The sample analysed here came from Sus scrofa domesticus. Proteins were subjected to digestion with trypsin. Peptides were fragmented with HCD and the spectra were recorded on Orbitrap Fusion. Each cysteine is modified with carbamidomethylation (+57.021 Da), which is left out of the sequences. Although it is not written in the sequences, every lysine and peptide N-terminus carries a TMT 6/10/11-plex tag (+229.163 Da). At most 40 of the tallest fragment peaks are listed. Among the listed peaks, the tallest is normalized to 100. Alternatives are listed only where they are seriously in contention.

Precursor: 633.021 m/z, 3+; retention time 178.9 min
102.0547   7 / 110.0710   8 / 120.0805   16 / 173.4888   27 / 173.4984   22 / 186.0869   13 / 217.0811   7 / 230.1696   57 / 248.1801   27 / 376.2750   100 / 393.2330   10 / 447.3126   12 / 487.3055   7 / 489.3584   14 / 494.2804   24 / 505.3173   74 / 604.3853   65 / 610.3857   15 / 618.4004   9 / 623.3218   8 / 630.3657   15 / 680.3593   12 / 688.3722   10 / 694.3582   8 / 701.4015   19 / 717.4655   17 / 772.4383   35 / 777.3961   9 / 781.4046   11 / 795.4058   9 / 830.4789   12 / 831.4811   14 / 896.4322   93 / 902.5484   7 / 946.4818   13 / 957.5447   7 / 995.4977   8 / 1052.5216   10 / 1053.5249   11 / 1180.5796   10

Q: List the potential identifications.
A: YTWTDVGQLVEK, probability 99%

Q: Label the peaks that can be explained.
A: 376.2750 [y1+], 896.4322 [b5+], 505.3173 [y2+], 604.3853 [y3+], 230.1696 [whole tag], 494.2804 [b2+], 717.4655 [y4+], 186.0869 [int. GQ], 680.3593 [b3+], 1053.5249 [b7+ iso1], 781.4046 [b4+], 393.2330 [b1+], 1180.5796 [b8+], 1052.5216 [b7+], 995.4977 [b6+], 487.3055 [y2-H2O+], 102.0547 [imm. E], 217.0811 [int. TD], 902.5484 [y6+]

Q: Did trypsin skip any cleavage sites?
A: No missed sites.